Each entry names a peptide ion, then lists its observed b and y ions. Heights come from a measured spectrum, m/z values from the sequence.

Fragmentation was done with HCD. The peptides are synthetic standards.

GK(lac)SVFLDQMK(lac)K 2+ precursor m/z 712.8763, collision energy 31
147.113 = 564 [y1],
258.145 = 1000 [b2],
345.177 = 666 [b3],
347.229 = 500 [y2],
444.245 = 74 [b4],
478.269 = 240 [y3],
591.314 = 63 [b5],
606.328 = 185 [y4],
684.366 = 21 [y10^2],
721.355 = 291 [y5],
819.425 = 84 [b7],
834.439 = 316 [y6],
981.507 = 633 [y7],
1080.576 = 133 [y8],
1167.608 = 444 [y9]

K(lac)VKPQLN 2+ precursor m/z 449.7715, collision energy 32
133.061 = 1000 [y1],
246.145 = 208 [y2],
300.192 = 162 [b2],
327.203 = 36 [b5^2],
383.745 = 33 [b6^2],
428.287 = 68 [b3],
471.256 = 71 [y4],
525.340 = 26 [b4],
599.351 = 416 [y5],
653.398 = 495 [b5],
698.420 = 43 [y6],
766.482 = 198 [b6]

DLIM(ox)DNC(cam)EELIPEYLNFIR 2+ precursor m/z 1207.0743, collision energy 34
175.119 = 1000 [y1],
229.118 = 96 [b2],
288.203 = 268 [y2],
662.398 = 102 [y5],
1051.557 = 791 [y8],
1164.641 = 160 [y9],
1277.725 = 138 [y10],
1406.768 = 157 [y11]

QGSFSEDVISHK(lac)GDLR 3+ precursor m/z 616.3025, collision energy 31
175.119 = 235 [y1],
186.087 = 70 [b2],
273.119 = 38 [b3],
288.203 = 1000 [y2],
399.217 = 213 [y6^2],
420.188 = 82 [b4],
442.733 = 91 [y7^2],
460.251 = 173 [y4],
499.275 = 190 [y8^2],
548.809 = 64 [y9^2],
594.270 = 20 [b11^2],
606.323 = 11 [y10^2],
660.367 = 283 [y5],
670.844 = 126 [y11^2],
714.360 = 322 [y12^2],
722.839 = 34 [b13^2],
751.289 = 15 [b7],
787.894 = 17 [y13^2],
797.426 = 111 [y6],
831.410 = 131 [y14^2],
850.358 = 14 [b8],
859.921 = 64 [y15^2],
884.458 = 408 [y7],
997.543 = 145 [y8],
1050.474 = 19 [b10],
1096.611 = 29 [y9],
1211.638 = 7 [y10]

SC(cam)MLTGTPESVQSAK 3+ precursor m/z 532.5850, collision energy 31
147.113 = 539 [y1],
218.150 = 813 [y2],
248.070 = 371 [b2],
305.182 = 157 [y3],
310.174 = 43 [y6^2],
379.110 = 219 [b3],
423.222 = 1000 [y8^2],
433.241 = 224 [y4],
473.746 = 28 [y9^2],
492.194 = 168 [b4],
502.256 = 47 [y10^2],
593.242 = 53 [b5],
619.341 = 614 [y6],
650.264 = 95 [b6],
748.384 = 332 [y7],
751.311 = 87 [b7],
845.436 = 718 [y8],
977.407 = 22 [b9],
1104.553 = 25 [y11]

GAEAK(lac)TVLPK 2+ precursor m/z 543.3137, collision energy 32
129.066 = 594 [b2],
147.113 = 211 [y1],
244.166 = 1000 [y2],
258.108 = 205 [b3],
329.146 = 66 [b4],
357.250 = 242 [y3],
365.193 = 4 [b7^2],
414.763 = 37 [y7^2],
456.318 = 32 [y4],
470.261 = 32 [b9^2],
479.284 = 8 [y8^2],
529.262 = 46 [b5],
557.366 = 289 [y5],
630.309 = 43 [b6],
729.378 = 19 [b7],
757.482 = 249 [y6],
828.519 = 312 [y7],
842.462 = 13 [b8],
957.562 = 168 [y8]

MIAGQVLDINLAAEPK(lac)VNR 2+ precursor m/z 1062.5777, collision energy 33
175.119 = 113 [y1],
245.132 = 222 [b2],
289.162 = 109 [y2],
316.169 = 95 [b3],
373.190 = 44 [b4],
388.230 = 70 [y3],
501.249 = 150 [b5],
588.346 = 23 [y4],
600.317 = 149 [b6],
685.399 = 1000 [y5],
713.401 = 29 [b7],
814.442 = 229 [y6],
828.428 = 84 [b8],
885.479 = 410 [y7],
940.515 = 7 [y17^2],
941.512 = 24 [b9],
956.516 = 596 [y8],
1055.555 = 16 [b10],
1069.600 = 268 [y9],
1168.639 = 35 [b11],
1183.643 = 720 [y10],
1239.677 = 18 [b12],
1296.727 = 431 [y11],
1411.754 = 540 [y12],
1524.838 = 596 [y13],
1536.809 = 14 [b15],
1623.906 = 205 [y14],
1751.965 = 11 [y15],
1808.986 = 35 [y16],
1880.024 = 28 [y17]

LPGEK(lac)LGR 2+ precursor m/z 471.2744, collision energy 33
175.119 = 79 [y1],
211.144 = 22 [b2],
232.140 = 39 [y2],
268.166 = 8 [b3],
337.695 = 3 [y5^2],
345.224 = 71 [y3],
366.206 = 6 [y6^2],
397.208 = 6 [b4],
414.732 = 1000 [y7^2],
545.341 = 91 [y4],
597.324 = 16 [b5],
674.383 = 76 [y5],
731.405 = 524 [y6],
828.457 = 220 [y7]

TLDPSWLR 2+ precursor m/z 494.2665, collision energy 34
175.119 = 264 [y1],
215.139 = 172 [b2],
288.203 = 45 [y2],
329.687 = 67 [y5^2],
330.166 = 63 [b3],
474.282 = 41 [y3],
561.314 = 82 [y4],
658.367 = 1000 [y5],
773.394 = 207 [y6],
886.478 = 15 [y7]

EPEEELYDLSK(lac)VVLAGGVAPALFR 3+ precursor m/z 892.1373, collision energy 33
175.119 = 480 [y1],
227.103 = 486 [b2],
356.145 = 477 [b3],
485.188 = 45 [b4],
603.361 = 267 [y5],
674.398 = 215 [y6],
727.314 = 56 [b6],
752.856 = 54 [b12^2],
773.467 = 124 [y7],
802.391 = 152 [b13^2],
830.488 = 343 [y8],
887.510 = 1000 [y9],
958.547 = 536 [y10],
1005.405 = 82 [b8],
1036.525 = 482 [b19^2],
1071.631 = 314 [y11],
1118.489 = 189 [b9],
1170.699 = 134 [y12],
1205.521 = 120 [b10]

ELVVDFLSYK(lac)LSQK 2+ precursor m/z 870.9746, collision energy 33
147.113 = 75 [y1],
243.134 = 1000 [b2],
275.171 = 50 [y2],
342.202 = 361 [b3],
362.203 = 364 [y3],
441.271 = 29 [b4],
463.253 = 6 [y7^2],
475.287 = 277 [y4],
556.298 = 39 [b5],
675.404 = 257 [y5],
700.377 = 4 [y11^2],
703.366 = 29 [b6],
816.450 = 12 [b7],
838.467 = 210 [y6],
903.482 = 6 [b8],
925.499 = 573 [y7],
1038.583 = 316 [y8],
1185.651 = 234 [y9],
1300.678 = 425 [y10],
1399.747 = 297 [y11],
1498.815 = 73 [y12]